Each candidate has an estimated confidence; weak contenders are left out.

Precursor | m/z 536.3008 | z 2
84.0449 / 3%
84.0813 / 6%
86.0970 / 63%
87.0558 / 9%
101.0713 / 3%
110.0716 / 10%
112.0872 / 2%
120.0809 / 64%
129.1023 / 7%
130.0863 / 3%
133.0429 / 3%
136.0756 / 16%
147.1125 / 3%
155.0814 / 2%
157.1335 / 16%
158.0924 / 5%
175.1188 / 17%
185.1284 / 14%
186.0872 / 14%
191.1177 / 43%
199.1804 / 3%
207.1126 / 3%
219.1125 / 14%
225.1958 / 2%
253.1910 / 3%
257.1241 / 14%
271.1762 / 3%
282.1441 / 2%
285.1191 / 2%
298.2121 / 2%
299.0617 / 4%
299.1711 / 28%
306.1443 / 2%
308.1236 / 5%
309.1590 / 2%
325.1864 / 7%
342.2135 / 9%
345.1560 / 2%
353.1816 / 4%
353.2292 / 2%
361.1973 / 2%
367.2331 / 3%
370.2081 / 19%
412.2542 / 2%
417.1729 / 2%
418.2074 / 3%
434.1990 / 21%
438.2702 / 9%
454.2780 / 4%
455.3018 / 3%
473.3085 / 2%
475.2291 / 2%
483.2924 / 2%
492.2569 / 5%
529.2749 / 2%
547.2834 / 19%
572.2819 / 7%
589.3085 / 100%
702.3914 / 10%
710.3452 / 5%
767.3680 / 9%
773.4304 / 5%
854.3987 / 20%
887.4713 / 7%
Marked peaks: 175.1188: y1, 492.2569: y4, 589.3085: y5, 702.3914: y6, 773.4304: y7, 887.4713: y8, 185.1284: b2, 299.1711: b3, 370.2081: b4, 483.2924: b5, 158.0924: y1-NH3, 418.2074: y3-NH3, 475.2291: y4-NH3, 572.2819: y5-NH3, 282.1441: b3-NH3, 353.1816: b4-NH3, 157.1335: a2, 271.1762: a3, 342.2135: a4, 155.0814: int PG, 186.0872: int AN, 257.1241: int ANA, 86.0970: imm. L/I, 87.0558: imm. N, 112.0872: imm. R-NH3, 136.0756: imm. Y
Match: LANALPGPYR - high, 99%
Chemical formula: C49H78N14O13 | Precursor mass error: -0.2 ppm | Matched intensity: 56% | Bond coverage: 6 of 9 | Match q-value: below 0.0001

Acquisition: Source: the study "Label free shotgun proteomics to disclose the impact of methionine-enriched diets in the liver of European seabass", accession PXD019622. The sample analysed here came from Dicentrarchus labrax. Sample details: material: liver; time: 85 days of feeding. Proteins were subjected to digestion with trypsin. Which instrument? Q Exactive.